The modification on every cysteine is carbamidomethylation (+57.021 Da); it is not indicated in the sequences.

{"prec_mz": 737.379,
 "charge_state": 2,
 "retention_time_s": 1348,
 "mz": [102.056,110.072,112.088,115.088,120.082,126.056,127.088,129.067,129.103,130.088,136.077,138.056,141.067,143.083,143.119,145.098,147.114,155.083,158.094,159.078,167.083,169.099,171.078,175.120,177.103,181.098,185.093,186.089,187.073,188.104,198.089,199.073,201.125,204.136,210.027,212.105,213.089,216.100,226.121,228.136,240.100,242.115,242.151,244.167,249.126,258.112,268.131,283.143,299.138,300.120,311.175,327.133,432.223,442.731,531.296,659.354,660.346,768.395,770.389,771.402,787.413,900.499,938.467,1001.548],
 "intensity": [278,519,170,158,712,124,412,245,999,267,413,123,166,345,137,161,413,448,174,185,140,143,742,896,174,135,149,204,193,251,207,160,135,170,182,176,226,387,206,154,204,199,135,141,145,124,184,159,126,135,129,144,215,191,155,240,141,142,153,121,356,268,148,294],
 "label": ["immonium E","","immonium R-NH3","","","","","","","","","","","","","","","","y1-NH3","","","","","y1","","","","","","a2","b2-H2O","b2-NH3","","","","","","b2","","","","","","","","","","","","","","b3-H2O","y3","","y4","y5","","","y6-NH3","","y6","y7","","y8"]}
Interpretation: NTEQTLQQVQER, 99%
PTMs: none | Molecular formula: C59H100N20O24 | Calculated mass: 1472.7219 Da | Matched intensity: 28% | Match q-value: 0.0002 | Species: Rattus norvegicus

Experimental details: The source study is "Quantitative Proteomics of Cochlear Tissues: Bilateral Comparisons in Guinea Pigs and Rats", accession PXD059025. Species listed for the study: Rattus norvegicus and Cavia porcellus. Recorded for this sample: run type: fraction series; material: cochlea (whole tissue); health: healthy; extract: SDS-PAGE in-gel trypsin digest; fraction: gel slice 2. Cleavage enzyme: trypsin. MS/MS on Q Exactive, fragmentation by HCD.